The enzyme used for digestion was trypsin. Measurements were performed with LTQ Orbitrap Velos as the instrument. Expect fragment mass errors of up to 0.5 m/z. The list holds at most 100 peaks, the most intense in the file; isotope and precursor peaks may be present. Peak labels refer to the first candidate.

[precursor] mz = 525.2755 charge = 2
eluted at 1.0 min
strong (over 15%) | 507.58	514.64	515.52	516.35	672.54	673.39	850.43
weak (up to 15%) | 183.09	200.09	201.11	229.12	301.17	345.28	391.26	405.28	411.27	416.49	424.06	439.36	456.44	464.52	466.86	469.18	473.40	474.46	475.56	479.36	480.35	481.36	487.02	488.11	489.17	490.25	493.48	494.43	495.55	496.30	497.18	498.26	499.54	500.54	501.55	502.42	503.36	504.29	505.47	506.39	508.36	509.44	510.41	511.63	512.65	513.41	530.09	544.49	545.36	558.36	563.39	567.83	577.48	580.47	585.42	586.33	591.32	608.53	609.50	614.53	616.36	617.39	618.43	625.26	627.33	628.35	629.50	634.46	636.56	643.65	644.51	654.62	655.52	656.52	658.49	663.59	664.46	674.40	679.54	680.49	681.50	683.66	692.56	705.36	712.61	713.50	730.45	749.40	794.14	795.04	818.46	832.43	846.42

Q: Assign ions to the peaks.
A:
183.09 → b2-NH3
200.09 → b2
301.17 → b3
345.28 → y3
516.35 → parent-H2O++
563.39 → y5
705.36 → b6
749.40 → y6
850.43 → y7

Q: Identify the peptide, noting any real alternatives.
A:
- AQTWFAGLR | 0.99

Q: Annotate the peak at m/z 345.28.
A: The peak at m/z 345.28 belongs to y3, i.e. the last 3 residues (GLR), charge 1+.

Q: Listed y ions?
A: y3, y5, y6 and y7.

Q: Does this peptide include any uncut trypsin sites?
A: No site was missed.